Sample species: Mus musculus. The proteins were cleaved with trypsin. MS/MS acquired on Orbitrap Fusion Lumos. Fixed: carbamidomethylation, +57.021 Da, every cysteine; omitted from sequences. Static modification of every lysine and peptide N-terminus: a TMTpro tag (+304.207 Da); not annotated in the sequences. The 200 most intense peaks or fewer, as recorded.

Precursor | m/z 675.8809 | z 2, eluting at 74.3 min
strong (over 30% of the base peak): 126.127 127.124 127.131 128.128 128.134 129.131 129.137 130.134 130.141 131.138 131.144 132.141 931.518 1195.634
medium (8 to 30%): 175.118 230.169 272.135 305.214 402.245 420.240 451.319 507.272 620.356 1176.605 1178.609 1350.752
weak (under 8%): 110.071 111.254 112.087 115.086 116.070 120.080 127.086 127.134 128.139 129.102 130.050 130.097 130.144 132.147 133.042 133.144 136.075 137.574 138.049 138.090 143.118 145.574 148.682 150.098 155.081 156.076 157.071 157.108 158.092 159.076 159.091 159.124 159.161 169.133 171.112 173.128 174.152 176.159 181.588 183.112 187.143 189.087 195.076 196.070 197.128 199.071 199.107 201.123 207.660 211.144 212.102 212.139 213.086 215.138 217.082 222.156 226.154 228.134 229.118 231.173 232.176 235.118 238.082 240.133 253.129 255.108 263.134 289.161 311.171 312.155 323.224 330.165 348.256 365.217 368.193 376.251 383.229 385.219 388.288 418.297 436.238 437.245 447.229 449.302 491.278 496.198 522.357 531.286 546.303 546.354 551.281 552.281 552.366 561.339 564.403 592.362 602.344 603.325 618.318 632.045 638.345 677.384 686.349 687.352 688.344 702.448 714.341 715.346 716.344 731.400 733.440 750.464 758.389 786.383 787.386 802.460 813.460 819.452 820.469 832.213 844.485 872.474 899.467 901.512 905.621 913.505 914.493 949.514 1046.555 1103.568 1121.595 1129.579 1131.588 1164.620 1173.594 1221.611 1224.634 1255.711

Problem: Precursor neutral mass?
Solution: The calculation (m/z − 1.00728) × 2 returns 1349.747 Da.

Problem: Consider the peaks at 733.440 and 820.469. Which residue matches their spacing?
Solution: Between the peaks lies a gap of 87.029, matching serine (S), for which the residue mass is 87.032.

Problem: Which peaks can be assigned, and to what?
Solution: 175.118: y1 | 289.161: y2 | 402.245: y3 | 531.286: y4 | 618.318: y5 | 731.400: y6 | 844.485: y7 | 931.518: y8 | 420.240: b1 | 507.272: b2 | 620.356: b3 | 733.440: b4 | 820.469: b5 | 949.514: b6 | 157.108: y1-18 | 158.092: y1-17 | 272.135: y2-17 | 385.219: y3-17 | 913.505: y8-18 | 914.493: y8-17 | 602.344: b3-18 | 802.460: b5-18 | 592.362: a3 | 1350.752: parent | 312.155: internal ISE-18 | 330.165: internal ISE | 112.087: imm R-17 | 305.214: intact tag | 126.127: reporter ion | 127.124: reporter ion | 127.131: reporter ion | 127.134: reporter ion | 128.128: reporter ion | 128.134: reporter ion | 128.139: reporter ion | 129.131: reporter ion | 129.137: reporter ion | 130.134: reporter ion | 130.141: reporter ion | 130.144: reporter ion | 131.138: reporter ion | 131.144: reporter ion | 132.141: reporter ion | 132.147: reporter ion | 133.144: reporter ion

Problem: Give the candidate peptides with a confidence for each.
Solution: DSIISEINR
ID confidence: 0.99
Alternative assignments: none

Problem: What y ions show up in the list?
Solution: y1, y2, y3, y4, y5, y6, y7 and y8.

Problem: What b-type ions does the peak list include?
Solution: b1, b2, b3, b4, b5 and b6.

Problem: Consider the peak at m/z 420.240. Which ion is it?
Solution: The peak at m/z 420.240 is b1: the first residue (D), charge 1+.

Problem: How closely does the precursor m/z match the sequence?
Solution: Referenced to the computed m/z of 675.8810, the error is -0.2 ppm.